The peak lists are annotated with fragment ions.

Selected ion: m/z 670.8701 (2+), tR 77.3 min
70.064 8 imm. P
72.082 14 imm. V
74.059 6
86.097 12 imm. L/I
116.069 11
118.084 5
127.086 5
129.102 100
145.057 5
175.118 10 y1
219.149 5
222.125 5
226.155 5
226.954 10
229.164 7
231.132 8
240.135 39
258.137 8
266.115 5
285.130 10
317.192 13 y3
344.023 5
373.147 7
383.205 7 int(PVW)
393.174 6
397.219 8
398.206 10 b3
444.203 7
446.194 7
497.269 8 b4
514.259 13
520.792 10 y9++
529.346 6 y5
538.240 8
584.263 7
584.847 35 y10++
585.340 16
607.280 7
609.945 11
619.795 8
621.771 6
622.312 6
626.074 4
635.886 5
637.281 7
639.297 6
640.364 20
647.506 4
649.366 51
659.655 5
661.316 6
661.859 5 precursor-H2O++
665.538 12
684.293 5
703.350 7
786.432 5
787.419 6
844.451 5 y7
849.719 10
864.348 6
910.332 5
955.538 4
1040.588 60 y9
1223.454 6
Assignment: [Carbamyl]-EKPVWELVAAR - likely / EK[Carbamyl]PVWELVAAR - unlikely
Neutral mass: 1339.726 Da

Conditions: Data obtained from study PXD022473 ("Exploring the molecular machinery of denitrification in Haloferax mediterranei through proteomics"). The sample was taken from Haloferax mediterranei ATCC 33500. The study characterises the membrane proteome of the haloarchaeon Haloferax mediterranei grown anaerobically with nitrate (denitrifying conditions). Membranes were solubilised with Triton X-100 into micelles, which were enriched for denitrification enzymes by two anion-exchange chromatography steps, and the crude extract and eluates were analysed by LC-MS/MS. Membrane pellet solubilised with Triton X-100, enriched by DEAE-Sepharose then Q-Sepharose; TCA precipitation, reduction, alkylation, trypsin in-solution digestion, C18 desalting; Agilent 1290 LC with AdvanceBio peptide mapping column, 6550 QTOF, positive ESI, Auto MS/MS top 20. For digestion, trypsin was used. The method of fragmentation was CID.